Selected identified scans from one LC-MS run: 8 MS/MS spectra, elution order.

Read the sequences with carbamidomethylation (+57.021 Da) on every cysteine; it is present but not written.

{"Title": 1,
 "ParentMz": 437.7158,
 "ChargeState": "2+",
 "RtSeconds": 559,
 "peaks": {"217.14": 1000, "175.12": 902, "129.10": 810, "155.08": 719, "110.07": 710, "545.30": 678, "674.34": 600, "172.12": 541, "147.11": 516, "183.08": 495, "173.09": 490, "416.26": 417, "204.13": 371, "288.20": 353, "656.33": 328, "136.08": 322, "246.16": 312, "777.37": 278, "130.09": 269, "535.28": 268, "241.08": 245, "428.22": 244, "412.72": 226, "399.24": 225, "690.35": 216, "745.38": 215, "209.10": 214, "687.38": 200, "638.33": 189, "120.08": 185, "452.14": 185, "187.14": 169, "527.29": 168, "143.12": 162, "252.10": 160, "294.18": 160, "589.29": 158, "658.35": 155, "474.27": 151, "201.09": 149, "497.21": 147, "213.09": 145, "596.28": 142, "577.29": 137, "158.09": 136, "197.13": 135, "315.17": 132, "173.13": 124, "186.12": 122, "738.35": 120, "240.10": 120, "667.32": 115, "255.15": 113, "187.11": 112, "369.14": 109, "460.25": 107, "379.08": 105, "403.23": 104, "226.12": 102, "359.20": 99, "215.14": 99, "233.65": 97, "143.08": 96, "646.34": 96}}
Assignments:
158.09 → y1-NH3
173.09 → a2
175.12 → y1
183.08 → b2-H2O
201.09 → b2
288.20 → y2
399.24 → y3-NH3
416.26 → y3
527.29 → y4-H2O
545.30 → y4
656.33 → y5-H2O
674.34 → y5
745.38 → y6
What it could be: {"EAEEQLR": "confident, 99%"}
Modified residues: none
Elemental formula: C35H59N11O15
Explained intensity: 30%
Neutral mass: 873.417 Da

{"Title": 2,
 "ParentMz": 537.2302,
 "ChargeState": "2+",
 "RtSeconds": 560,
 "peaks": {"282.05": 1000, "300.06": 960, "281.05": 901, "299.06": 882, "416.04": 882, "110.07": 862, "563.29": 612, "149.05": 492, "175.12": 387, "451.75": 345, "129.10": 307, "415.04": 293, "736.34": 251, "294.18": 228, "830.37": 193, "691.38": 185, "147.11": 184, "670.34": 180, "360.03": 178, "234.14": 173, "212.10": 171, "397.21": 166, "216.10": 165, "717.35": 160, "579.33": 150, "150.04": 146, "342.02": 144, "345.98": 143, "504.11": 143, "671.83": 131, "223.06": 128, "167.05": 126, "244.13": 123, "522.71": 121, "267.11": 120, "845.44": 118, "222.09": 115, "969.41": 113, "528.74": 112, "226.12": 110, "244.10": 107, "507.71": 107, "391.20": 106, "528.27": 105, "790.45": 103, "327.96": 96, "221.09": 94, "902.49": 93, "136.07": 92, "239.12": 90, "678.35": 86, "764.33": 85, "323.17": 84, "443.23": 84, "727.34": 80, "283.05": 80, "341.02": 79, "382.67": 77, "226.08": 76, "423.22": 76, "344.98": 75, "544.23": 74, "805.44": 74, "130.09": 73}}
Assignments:
129.10 → y1-H2O
130.09 → y1-NH3
136.07 → imm. Y
147.11 → y1
216.10 → a2
226.08 → b2-H2O
234.14 → y2
244.10 → b2
397.21 → y3
670.34 → y6
830.37 → y7
What it could be: {"NECSSVYSK": "probable, 90%"}
Modified residues: only the fixed ones
Elemental formula: C43H68N12O18S
Explained intensity: 12%
Neutral mass: 1072.446 Da

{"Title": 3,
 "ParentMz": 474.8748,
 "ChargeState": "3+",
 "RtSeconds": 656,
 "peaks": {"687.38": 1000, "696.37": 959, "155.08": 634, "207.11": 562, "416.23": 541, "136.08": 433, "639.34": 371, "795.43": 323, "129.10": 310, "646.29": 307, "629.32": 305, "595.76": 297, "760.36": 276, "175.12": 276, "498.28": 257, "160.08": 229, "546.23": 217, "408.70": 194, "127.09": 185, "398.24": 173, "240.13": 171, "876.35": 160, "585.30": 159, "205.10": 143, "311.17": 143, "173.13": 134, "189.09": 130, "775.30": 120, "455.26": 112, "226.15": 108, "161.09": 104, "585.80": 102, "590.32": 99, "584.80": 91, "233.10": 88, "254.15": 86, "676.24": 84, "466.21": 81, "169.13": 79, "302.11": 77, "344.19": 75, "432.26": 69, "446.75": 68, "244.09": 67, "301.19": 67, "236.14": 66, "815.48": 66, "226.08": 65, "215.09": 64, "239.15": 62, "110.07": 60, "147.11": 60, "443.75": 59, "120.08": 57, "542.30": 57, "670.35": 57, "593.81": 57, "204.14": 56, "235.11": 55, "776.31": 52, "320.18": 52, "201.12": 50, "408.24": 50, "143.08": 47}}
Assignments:
175.12 → y1
205.10 → a2
215.09 → b2-H2O
233.10 → b2
344.19 → y6++
408.70 → y7++
416.23 → y4
466.21 → y8++
546.23 → y9++
595.76 → y10++
646.29 → y11++
What it could be: {"MTVCDERDPSGR": "confident, 99%"}
Modified residues: only the fixed ones
Elemental formula: C54H91N19O22S2
Explained intensity: 20%
Neutral mass: 1421.603 Da

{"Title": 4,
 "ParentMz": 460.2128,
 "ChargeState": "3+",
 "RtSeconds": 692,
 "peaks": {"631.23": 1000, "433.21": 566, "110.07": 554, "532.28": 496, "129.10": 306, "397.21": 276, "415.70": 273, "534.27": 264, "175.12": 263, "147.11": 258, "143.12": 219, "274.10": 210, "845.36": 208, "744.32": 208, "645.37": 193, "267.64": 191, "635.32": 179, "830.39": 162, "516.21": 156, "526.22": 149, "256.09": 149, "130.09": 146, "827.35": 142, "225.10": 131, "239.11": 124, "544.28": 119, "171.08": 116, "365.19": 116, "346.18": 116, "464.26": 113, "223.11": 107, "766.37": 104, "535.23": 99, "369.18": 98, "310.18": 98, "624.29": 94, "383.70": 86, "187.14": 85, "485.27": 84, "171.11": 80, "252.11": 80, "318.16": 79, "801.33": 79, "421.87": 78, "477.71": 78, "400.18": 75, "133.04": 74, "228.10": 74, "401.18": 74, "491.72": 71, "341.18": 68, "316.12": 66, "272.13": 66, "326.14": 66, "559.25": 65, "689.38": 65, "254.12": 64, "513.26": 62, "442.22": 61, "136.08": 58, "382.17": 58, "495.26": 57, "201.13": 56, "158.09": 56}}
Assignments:
110.07 → imm. H
129.10 → y1-H2O
130.09 → y1-NH3
136.08 → imm. Y
147.11 → y1
225.10 → int(HS)
239.11 → int(TH)
267.64 → y4++
310.18 → y2
316.12 → b5++
318.16 → y5++
326.14 → int(THS)
397.21 → y3
401.18 → int(DRE)
421.87 → y10+++
491.72 → b8++
516.21 → b4
526.22 → b9-H2O++
534.27 → y4
535.23 → b9++
631.23 → b5
635.32 → y5
744.32 → b6
827.35 → b7-H2O
845.36 → b7
What it could be: {"DDREDITHSYK": "confident, 99%"}
Modified residues: none
Elemental formula: C57H87N17O23
Explained intensity: 50%
Neutral mass: 1377.617 Da

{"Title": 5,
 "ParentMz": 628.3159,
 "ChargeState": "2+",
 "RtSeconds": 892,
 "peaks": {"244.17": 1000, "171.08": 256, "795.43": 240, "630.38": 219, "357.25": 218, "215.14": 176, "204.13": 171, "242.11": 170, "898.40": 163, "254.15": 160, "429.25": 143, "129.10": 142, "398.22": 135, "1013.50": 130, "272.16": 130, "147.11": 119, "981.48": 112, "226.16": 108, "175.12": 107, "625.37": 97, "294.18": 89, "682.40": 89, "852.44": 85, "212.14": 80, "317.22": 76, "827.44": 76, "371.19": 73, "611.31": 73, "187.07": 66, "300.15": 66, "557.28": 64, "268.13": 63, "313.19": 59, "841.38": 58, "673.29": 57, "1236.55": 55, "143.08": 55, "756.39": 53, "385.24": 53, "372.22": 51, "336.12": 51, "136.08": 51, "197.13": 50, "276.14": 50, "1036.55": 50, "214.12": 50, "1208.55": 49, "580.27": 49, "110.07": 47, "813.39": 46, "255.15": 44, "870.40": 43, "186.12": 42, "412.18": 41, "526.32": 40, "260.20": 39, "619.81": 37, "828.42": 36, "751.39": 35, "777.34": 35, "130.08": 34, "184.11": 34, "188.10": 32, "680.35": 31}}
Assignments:
110.07 → imm. H
175.12 → y1
215.14 → a2
272.16 → a3
300.15 → b3
372.22 → y3-NH3
756.39 → y6
827.44 → y7
1013.50 → y9
What it could be: {"EIGEATEHLTR": "probable, 90%"}
Modified residues: none
Elemental formula: C52H86N16O20
Explained intensity: 13%
Neutral mass: 1254.617 Da

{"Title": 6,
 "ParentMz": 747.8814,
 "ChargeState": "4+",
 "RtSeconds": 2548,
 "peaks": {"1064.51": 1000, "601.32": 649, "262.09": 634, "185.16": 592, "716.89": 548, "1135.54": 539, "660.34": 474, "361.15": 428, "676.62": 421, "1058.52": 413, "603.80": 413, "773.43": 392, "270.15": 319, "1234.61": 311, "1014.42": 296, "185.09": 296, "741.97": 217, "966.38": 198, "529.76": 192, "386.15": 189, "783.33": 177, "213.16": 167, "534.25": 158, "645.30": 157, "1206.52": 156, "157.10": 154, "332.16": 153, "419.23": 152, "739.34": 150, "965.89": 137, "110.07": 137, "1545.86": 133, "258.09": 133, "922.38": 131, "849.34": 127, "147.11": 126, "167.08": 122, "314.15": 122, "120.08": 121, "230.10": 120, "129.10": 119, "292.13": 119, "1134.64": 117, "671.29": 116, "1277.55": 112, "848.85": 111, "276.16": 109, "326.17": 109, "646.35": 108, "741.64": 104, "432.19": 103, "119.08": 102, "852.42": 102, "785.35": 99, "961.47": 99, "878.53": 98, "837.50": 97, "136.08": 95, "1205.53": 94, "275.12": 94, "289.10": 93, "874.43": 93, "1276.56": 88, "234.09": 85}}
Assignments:
110.07 → imm. H
129.10 → y1-H2O
136.08 → imm. Y
147.11 → y1
276.16 → y2
292.13 → b2
326.17 → int(PLD)
386.15 → int(PCQ)
529.76 → y9++
601.32 → y5
603.80 → b10++
660.34 → b11++
716.89 → b12++
773.43 → b13++
874.43 → y7
961.47 → y8
1058.52 → y9
1234.61 → b21-NH3++
1545.86 → b13
What it could be: {"YQIHTGLQHQIILPCQPSCIPLDEK": "probable, 90%"}
Modified residues: only the fixed ones
Elemental formula: C132H210N36O39S2
Explained intensity: 34%
Neutral mass: 2987.496 Da
Probable second peptide in the scan: TCVAPDIFAENMK (2+), giving b2 262.09, b3 361.15, b4 432.19, y6 739.34, y7 852.42, y9 1064.51, y10 1135.54

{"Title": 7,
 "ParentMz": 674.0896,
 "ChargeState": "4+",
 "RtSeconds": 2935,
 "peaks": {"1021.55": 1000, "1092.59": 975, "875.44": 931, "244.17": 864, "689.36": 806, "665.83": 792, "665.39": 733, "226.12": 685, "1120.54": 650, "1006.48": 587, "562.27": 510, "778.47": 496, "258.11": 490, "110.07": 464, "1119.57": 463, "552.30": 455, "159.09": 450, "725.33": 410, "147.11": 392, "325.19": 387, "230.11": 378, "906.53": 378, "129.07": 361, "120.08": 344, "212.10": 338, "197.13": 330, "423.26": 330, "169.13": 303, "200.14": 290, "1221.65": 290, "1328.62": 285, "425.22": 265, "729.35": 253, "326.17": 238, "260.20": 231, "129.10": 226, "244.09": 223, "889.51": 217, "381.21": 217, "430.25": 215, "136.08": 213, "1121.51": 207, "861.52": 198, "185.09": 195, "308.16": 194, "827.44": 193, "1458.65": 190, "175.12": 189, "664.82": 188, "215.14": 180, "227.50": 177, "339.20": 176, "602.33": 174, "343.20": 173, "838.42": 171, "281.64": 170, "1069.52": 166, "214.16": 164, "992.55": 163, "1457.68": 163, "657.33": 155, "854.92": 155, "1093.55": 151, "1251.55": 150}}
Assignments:
110.07 → imm. H
120.08 → imm. F
136.08 → imm. Y
169.13 → a2
175.12 → y1
197.13 → b2
281.64 → y4++
308.16 → b3-NH3
325.19 → b3
339.20 → int(PQI)
425.22 → y3
562.27 → y4
664.82 → y10++
725.33 → y5
729.35 → y11++
838.42 → y6
1328.62 → y10
1457.68 → y11
What it could be: {"VPQIAFGSSVHIEPYTELYHYSR": "probable, 90%"}
Modified residues: none
Elemental formula: C125H181N31O36
Explained intensity: 22%
Neutral mass: 2692.329 Da

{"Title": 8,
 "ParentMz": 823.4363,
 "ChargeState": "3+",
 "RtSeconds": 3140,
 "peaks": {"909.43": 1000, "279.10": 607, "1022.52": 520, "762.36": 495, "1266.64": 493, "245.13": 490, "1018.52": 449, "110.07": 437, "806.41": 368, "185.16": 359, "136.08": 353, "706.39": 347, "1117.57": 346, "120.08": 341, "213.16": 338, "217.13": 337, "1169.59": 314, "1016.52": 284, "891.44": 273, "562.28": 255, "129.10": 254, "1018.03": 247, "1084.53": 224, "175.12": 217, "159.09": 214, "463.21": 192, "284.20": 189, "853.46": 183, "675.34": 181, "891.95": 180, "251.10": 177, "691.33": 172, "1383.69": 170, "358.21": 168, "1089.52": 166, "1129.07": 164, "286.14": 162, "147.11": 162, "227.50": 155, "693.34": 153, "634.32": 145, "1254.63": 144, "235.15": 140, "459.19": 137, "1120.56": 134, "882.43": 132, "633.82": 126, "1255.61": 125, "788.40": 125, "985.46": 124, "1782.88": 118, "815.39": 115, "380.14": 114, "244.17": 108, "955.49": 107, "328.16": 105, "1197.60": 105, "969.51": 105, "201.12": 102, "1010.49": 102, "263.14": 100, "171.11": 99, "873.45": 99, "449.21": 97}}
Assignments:
110.07 → imm. H
120.08 → imm. F
136.08 → imm. Y
175.12 → y1
185.16 → a2
213.16 → b2
284.20 → b3
358.21 → y3-NH3
706.39 → y6
853.46 → y7
873.45 → b16-NH3++
882.43 → y15-H2O++
891.44 → y15++
955.49 → y16++
1016.52 → y8
1084.53 → y19-NH3++
1117.57 → y9
1254.63 → y10
What it could be: {"VLAFGAKPESTLHTYFPSFLSR": "probable, 90%"}
Modified residues: none
Elemental formula: C117H174N28O31
Explained intensity: 30%
Neutral mass: 2467.287 Da
Probable second peptide in the scan: YDTPFIFAEVNSDK (2+), giving y1 147.11, b2 279.10, y4 463.21, y5 562.28, y6 691.33, y7 762.36, y8 909.43, y9 1022.52, y10 1169.59, y11 1266.64

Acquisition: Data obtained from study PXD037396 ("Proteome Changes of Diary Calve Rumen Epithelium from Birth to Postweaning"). This one is from Bos taurus. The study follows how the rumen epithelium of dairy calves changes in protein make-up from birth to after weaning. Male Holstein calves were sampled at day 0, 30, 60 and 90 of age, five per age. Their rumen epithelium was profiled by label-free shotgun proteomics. The sample: strain: Holstein; material: rumen epithelium. Proteins were subjected to digestion with trypsin. MS instrument: Q Exactive HF | fragmentation: HCD.